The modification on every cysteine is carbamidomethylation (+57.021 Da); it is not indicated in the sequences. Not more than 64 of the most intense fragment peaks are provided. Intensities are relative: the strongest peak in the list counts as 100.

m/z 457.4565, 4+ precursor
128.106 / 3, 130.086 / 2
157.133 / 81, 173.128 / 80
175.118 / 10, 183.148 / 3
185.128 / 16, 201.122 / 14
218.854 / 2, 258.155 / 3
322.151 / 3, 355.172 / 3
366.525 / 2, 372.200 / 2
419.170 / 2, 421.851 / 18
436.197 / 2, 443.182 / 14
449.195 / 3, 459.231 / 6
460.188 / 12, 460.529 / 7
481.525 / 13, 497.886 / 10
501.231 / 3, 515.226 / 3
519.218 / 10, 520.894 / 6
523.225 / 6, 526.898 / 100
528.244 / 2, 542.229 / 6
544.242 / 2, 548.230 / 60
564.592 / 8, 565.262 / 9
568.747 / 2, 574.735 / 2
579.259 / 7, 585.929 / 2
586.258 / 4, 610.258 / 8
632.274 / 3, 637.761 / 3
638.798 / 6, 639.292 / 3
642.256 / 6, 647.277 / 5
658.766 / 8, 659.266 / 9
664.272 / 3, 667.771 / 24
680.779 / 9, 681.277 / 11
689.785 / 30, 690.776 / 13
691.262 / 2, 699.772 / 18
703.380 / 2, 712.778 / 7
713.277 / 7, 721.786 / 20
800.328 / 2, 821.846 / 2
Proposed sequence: ALSIDAGTYVAGFSNM[+15.9949]R + a potassium ion in place of a proton (+37.956 Da) (site open), probability 25%; or other, probability 75%
Fragment matches:
128.106 / 3 "unassigned", 130.086 / 2 "unassigned"
157.133 / 81 "a2", 173.128 / 80 "unassigned"
175.118 / 10 "y1", 183.148 / 3 "unassigned"
185.128 / 16 "b2", 201.122 / 14 "unassigned"
218.854 / 2 "unassigned", 258.155 / 3 "y2-CH4SO"
322.151 / 3 "y2", 355.172 / 3 "unassigned"
366.525 / 2 "unassigned", 372.200 / 2 "y3-CH4SO"
419.170 / 2 "y3-NH3", 421.851 / 18 "unassigned"
436.197 / 2 "y3", 443.182 / 14 "unassigned"
449.195 / 3 "unassigned", 459.231 / 6 "y4-CH4SO"
460.188 / 12 "unassigned", 460.529 / 7 "unassigned"
481.525 / 13 "unassigned", 497.886 / 10 "unassigned"
501.231 / 3 "unassigned", 515.226 / 3 "unassigned"
519.218 / 10 "unassigned", 520.894 / 6 "unassigned"
523.225 / 6 "y4", 526.898 / 100 "unassigned"
528.244 / 2 "unassigned", 542.229 / 6 "unassigned"
544.242 / 2 "unassigned", 548.230 / 60 "unassigned"
564.592 / 8 "unassigned", 565.262 / 9 "unassigned"
568.747 / 2 "unassigned", 574.735 / 2 "unassigned"
579.259 / 7 "unassigned", 585.929 / 2 "unassigned"
586.258 / 4 "unassigned", 610.258 / 8 "unassigned"
632.274 / 3 "unassigned", 637.761 / 3 "unassigned"
638.798 / 6 "unassigned", 639.292 / 3 "unassigned"
642.256 / 6 "unassigned", 647.277 / 5 "unassigned"
658.766 / 8 "unassigned", 659.266 / 9 "unassigned"
664.272 / 3 "unassigned", 667.771 / 24 "unassigned"
680.779 / 9 "unassigned", 681.277 / 11 "unassigned"
689.785 / 30 "y13-CH4SO(2+)", 690.776 / 13 "unassigned"
691.262 / 2 "unassigned", 699.772 / 18 "unassigned"
703.380 / 2 "unassigned", 712.778 / 7 "y13-H2O(2+)"
713.277 / 7 "y13-NH3(2+)", 721.786 / 20 "y13(2+)"
800.328 / 2 "unassigned", 821.846 / 2 "y15(2+)"

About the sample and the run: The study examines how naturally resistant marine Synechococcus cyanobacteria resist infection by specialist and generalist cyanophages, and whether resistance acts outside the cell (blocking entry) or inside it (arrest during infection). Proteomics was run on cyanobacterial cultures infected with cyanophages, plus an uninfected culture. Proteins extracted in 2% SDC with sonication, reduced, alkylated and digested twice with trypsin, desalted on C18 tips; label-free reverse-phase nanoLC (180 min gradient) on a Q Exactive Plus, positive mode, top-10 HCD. Recorded for this sample: organism: Synechococcus; treatment: cyanophage infection. enzyme=trypsin. Dissociation method: HCD.